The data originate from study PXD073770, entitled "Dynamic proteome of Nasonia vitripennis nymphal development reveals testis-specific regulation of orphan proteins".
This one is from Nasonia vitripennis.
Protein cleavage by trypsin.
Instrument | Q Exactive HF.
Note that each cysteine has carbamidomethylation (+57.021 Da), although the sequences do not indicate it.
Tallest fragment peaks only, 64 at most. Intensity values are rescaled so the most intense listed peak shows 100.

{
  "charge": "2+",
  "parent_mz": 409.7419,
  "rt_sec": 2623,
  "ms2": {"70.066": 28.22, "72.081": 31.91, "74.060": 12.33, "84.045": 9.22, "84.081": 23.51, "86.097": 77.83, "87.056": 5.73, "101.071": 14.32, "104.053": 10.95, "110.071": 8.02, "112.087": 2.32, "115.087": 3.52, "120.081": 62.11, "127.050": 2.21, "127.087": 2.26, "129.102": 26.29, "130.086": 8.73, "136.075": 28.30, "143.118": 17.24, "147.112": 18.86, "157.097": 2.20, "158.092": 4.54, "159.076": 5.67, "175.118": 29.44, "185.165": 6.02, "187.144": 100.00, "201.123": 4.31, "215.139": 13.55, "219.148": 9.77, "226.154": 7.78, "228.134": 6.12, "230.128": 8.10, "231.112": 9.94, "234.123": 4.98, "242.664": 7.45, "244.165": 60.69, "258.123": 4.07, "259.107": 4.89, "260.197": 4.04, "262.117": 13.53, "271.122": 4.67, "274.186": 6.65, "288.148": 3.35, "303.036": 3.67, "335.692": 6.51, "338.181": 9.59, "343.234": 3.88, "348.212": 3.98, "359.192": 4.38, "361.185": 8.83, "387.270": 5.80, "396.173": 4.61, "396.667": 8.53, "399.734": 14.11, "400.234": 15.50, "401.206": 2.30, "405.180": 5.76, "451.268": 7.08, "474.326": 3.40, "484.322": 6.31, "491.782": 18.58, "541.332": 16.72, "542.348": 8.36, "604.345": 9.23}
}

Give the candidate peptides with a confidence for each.
1. TLNFVPK (0.98)

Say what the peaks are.
mz,ion
147.112,y1
244.165,y2
343.234,y3
604.345,y5
215.139,b2
129.102,y1-H2O
130.086,y1-NH3
226.154,y2-H2O
74.060,a1
187.144,a2
228.134,internal-LN
234.123,internal-NF-CO
262.117,internal-NF
361.185,internal-NFV
70.066,Imm-P
72.081,Imm-V
84.081,Imm-K-NH3
86.097,Imm-L/I
87.056,Imm-N
120.081,Imm-F

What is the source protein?
Glutamine synthetase (A0A7M7T9S9), residues 90 to 96.

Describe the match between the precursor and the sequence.
The theoretical m/z is 409.7422, which gives an error of -0.7 ppm.

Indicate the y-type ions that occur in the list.
y1, y2, y3 and y5.

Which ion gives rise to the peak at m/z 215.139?
m/z 215.139 = b2; the first 2 residues (TL), charge 1+.